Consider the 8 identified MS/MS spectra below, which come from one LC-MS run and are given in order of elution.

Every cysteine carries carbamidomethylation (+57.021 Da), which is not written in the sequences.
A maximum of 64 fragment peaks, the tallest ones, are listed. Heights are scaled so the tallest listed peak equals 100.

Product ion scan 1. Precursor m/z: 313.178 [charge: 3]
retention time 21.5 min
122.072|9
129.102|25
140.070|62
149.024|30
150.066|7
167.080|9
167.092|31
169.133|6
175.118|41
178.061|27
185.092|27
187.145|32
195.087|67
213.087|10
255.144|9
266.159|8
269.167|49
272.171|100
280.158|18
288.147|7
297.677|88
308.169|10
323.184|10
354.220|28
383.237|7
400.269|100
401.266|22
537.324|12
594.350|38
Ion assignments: y1 at 175.118; y2 at 272.171; y3 at 400.269; y4 at 537.324; y4^2+ at 269.167; y5 at 594.350; y5^2+ at 297.677; y6^2+ at 354.220; y2-NH3 at 255.144; y3-NH3 at 383.237; b2-H2O at 213.087; int. GH-CO at 167.092; int. GH at 195.087; int. HK at 266.159; int. LGH at 308.169; int. GHK at 323.184
Likeliest peptide: ETLGHKPR
How sure: secure
Matched intensity: 69%
Bonds covered: 6 of 7
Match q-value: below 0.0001
From protein: dolichyl-diphosphooligosaccharide--protein glycotransferase (Stt3b, A0ABK0L9F4)
Protein positions: 777-784
Protein's organism: Rattus norvegicus

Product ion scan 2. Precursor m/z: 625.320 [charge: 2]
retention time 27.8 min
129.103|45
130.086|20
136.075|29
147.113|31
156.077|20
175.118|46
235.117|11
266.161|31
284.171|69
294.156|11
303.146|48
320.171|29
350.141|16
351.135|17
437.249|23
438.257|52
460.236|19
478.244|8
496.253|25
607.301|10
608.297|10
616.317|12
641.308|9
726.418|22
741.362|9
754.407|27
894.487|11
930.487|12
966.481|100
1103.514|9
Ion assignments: y1 at 147.113; y2 at 284.171; y4 at 496.253; y8 at 930.487; b2 at 320.171; b5 at 641.308; b6 at 754.407; b8 at 966.481; y1-H2O at 129.103; y1-NH3 at 130.086; y2-H2O at 266.161; y4-H2O at 478.244; b2-NH3 at 303.146; precursor-H2O^2+ at 616.317; int. PH at 235.117; imm(Y) at 136.075
Likeliest peptide: YRPHSLPDHK
How sure: probable
Matched intensity: 65%
Bonds covered: 5 of 9
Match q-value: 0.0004
From protein: Tissue alpha-L-fucosidase (Fuca1, P17164)
Protein positions: 279-288
Protein's organism: Rattus norvegicus

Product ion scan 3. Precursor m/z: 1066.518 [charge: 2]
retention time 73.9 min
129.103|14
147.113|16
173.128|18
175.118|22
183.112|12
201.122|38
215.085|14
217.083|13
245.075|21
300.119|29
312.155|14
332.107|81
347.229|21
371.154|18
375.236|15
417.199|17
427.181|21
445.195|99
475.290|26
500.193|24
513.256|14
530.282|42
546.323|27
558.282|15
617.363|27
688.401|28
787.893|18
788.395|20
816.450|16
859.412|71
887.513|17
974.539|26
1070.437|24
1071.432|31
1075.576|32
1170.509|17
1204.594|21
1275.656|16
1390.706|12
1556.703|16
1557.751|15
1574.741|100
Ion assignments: y1 at 147.113; y3 at 347.229; y5 at 475.290; y6 at 546.323; y7 at 617.363; y8 at 688.401; y9 at 816.450; y11 at 974.539; y12 at 1075.576; y13 at 1204.594; y14 at 1275.656; y15 at 1390.706; y17 at 1574.741; y17^2+ at 787.893; b2 at 201.122; b4 at 445.195; b5 at 558.282; y1-H2O at 129.103; y17-NH3 at 1557.751; b2-H2O at 183.112; b3-H2O at 312.155; b4-H2O at 427.181; a2 at 173.128; a4 at 417.199; a5 at 530.282; int. SE at 217.083; int. ED at 245.075; int. PSD at 300.119; int. SED at 332.107; int. PSDA at 371.154; y17^2+ isotope at 788.395
Likeliest peptide: LSEDLPSDAETSAQAAAGASLK
How sure: secure
Matched intensity: 77%
Bonds covered: 15 of 21
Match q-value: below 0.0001
From protein: AHNAK nucleoprotein 2 (Ahnak2, A0A8I6AAE1)
Protein's organism: Rattus norvegicus

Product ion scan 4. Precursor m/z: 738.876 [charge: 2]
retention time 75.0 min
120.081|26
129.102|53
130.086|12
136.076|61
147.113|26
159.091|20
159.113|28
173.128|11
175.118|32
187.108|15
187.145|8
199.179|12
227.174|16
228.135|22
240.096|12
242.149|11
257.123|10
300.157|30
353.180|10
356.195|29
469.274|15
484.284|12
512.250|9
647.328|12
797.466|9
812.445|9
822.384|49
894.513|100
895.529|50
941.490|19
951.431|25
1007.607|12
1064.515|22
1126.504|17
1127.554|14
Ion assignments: y1 at 175.118; y6 at 822.384; y7 at 951.431; y8 at 1064.515; b3 at 300.157; imm(Y) at 136.076
Likeliest peptide: ADLLLEPYSHYR
How sure: probable
Matched intensity: 27%
Bonds covered: 5 of 11
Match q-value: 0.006
From protein: Myosin heavy chain 14 (Myh14, A0A8I6A9A3)
Protein positions: 321-332
Protein's organism: Rattus norvegicus

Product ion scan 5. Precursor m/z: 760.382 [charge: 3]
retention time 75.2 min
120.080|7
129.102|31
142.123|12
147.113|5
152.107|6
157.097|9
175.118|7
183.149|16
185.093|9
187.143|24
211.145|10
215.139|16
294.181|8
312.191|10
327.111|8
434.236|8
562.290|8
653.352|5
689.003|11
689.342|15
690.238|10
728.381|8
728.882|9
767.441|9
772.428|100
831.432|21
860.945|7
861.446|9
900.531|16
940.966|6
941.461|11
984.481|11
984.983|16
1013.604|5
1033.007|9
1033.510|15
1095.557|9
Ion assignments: y1 at 175.118; y4 at 434.236; y5 at 562.290; y7 at 772.428; y8 at 900.531; y9 at 1013.604; y15^2+ at 860.945; y16^2+ at 940.966; y17^2+ at 984.481; y18^2+ at 1033.007; y18^3+ at 689.003; b2 at 215.139; b3 at 312.191; b3-H2O at 294.181; a2 at 187.143; int. PS-CO at 157.097; int. PL-CO at 183.149; int. PS at 185.093; int. PL at 211.145; int. PSCTED at 690.238; imm(F) at 120.080; y18^3+ isotope at 689.342; y15^2+ isotope at 861.446; y16^2+ isotope at 941.461; y17^2+ isotope at 984.983; y18^2+ isotope at 1033.510
Likeliest peptide: LTPSCTEDFTNLKPLQGTTR
How sure: secure
Matched intensity: 75%
Bonds covered: 10 of 19
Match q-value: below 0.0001
From protein: Sorbin and SH3 domain containing 2 (Sorbs2, A0A8I6AA99)
Protein positions: 129-148
Protein's organism: Rattus norvegicus

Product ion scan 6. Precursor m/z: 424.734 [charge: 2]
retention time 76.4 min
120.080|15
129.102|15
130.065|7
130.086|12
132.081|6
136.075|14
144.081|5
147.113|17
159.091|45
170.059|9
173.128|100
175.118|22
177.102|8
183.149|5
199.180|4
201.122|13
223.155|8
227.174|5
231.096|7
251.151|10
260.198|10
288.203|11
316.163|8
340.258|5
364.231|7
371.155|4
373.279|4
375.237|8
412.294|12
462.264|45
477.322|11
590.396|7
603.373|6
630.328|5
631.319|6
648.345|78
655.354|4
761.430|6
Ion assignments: y1 at 175.118; y2 at 288.203; y3 at 375.237; y4 at 462.264; y5 at 648.345; y6 at 761.430; b2 at 201.122; y5-H2O at 630.328; y5-NH3 at 631.319; y5-NH3^2+ at 316.163; a2 at 173.128; imm(W) at 159.091
Likeliest peptide: SLWSSLR
How sure: secure
Matched intensity: 61%
Bonds covered: 6 of 6
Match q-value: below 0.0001
From protein: ADP-dependent glucokinase (Adpgk, G3V784)
Protein positions: 34-40
Protein's organism: Rattus norvegicus

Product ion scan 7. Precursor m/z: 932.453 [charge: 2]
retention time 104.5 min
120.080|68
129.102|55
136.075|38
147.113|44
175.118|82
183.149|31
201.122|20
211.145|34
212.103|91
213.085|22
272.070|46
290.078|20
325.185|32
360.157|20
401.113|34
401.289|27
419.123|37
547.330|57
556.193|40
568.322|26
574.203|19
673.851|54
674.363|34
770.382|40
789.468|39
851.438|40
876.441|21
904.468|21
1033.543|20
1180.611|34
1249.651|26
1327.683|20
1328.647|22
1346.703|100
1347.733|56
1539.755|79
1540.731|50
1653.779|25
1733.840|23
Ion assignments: y1 at 175.118; y4 at 568.322; y7 at 851.438; y11 at 1249.651; y12 at 1346.703; y12^2+ at 673.851; b2 at 290.078; b3 at 419.123; b2-H2O at 272.070; b3-H2O at 401.113; imm(F) at 120.080
Likeliest peptide: ECEVPPSLTPADVFFR
How sure: probable
Matched intensity: 34%
Bonds covered: 7 of 15
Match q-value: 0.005

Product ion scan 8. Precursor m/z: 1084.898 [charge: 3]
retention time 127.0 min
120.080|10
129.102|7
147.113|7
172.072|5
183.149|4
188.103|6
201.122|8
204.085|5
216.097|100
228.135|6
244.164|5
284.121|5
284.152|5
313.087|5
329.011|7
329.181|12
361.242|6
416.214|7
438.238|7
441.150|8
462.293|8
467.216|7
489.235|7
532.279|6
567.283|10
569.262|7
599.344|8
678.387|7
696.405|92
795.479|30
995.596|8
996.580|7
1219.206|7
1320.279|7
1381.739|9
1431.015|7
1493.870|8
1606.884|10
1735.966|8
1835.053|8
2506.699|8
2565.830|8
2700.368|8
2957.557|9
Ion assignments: y1 at 147.113; y3 at 361.242; y4 at 462.293; y5 at 599.344; y6 at 696.405; y7 at 795.479; y9 at 995.596; y15 at 1735.966; y16 at 1835.053; b2 at 216.097; b3 at 329.181; b4 at 416.214; y1-H2O at 129.102; y6-H2O at 678.387; a2 at 188.103; int. LS at 201.122; int. NL at 228.135
Likeliest peptide: TNLSSVSDCVQQVVELLQEQSIVPHTTIK
How sure: probable
Matched intensity: 63%
Bonds covered: 12 of 28
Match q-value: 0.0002
From protein: 3'-phosphoadenosine 5'-phosphosulfate synthase 2 (Papss2, F7FL77)
Protein positions: 193-221
Protein's organism: Rattus norvegicus

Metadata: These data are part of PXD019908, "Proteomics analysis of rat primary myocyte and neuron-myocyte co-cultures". The sample derives from Rattus norvegicus. Cell lysates run briefly into SDS-PAGE, in-gel reduction, alkylation and trypsin digestion; nanoLC on 50 cm C18 column with 2 h gradient, Q Exactive label-free DDA. Protease: trypsin. For these measurements the instrument was Q Exactive.